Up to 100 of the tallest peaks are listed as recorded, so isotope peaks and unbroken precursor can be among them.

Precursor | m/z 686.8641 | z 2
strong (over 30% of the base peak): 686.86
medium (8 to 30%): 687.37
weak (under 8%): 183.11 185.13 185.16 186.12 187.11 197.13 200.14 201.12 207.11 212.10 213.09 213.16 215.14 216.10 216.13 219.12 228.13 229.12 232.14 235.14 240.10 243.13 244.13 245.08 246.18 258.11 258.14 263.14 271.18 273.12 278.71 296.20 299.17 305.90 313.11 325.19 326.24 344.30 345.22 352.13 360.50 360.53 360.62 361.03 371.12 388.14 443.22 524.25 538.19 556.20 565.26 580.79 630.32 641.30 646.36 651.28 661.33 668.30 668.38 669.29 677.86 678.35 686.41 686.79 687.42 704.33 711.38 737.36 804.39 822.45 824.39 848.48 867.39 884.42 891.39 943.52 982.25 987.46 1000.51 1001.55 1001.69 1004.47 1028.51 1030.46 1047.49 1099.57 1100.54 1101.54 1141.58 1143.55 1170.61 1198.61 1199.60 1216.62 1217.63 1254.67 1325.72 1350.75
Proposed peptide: LVLYYPQEIGR + a sodium ion in place of a proton (+21.982 Da) (site open)
Estimated confidence: fairly high
Next best: -
Source protein: Peroxiredoxin (CT1747, Q8KBN8); Position in protein: 132-142; Observed mass: 1371.714 Da
Fragment assignments: y2 = 232.14, y3 = 345.22, y7 = 884.42, y8 = 1047.49, y8^2 = 524.25, y9^2 = 580.79, y10^2 = 630.32, b2 = 213.16, b3 = 326.24, b8 = 1028.51, b9 = 1141.58, b10 = 1198.61, y6-17 = 704.33, y7-17 = 867.39, y8-17 = 1030.46, y9-17 = 1143.55, a2 = 185.16, a8 = 1000.51, a10 = 1170.61, parent-18^2 = 677.86, parent-17^2 = 678.35, parent^2 = 686.86, parent^2 M+1 = 687.37

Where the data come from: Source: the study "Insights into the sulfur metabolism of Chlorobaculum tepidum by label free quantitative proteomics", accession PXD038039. The origin of the sample is Chlorobaculum tepidum TLS. Experimental condition: material: whole cell lysate; time: 20 hours post incubation. enzyme=trypsin. The fragments were produced by HCD.